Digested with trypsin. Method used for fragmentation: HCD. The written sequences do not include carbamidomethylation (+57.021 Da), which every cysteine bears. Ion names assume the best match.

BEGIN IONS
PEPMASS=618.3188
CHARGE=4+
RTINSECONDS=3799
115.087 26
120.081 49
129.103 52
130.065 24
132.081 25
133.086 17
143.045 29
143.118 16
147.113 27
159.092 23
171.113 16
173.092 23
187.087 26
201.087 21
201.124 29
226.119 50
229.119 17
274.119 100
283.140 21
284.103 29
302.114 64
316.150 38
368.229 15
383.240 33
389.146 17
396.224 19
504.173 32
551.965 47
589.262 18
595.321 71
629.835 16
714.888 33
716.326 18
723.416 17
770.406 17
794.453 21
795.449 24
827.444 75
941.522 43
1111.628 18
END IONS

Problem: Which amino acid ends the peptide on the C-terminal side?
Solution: Lysine [K].

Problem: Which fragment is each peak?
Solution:
mz,ion
147.113,y1
383.240,y3
595.321,y5
723.416,y6
794.453,y7
941.522,y8
1111.628,y10
629.835,y11++
714.888,y13++
827.444,y15++
551.965,y15+++
302.114,b2
389.146,b3
504.173,b4
716.326,b6
129.103,y1-H2O
770.406,y14-NH3++
795.449,y15-CH4SO++
284.103,b2-H2O
274.119,a2
143.118,GI-CO internal
171.113,GI internal
201.124,VT internal
226.119,PQ internal
229.119,DL internal
283.140,PQG internal
316.150,SDL internal
396.224,PQGI internal
120.081,immonium F
159.092,immonium W

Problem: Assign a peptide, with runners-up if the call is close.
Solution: DWSDLVTPQGIM[+15.9949]GIFAKPDHVK
Certainty: 99%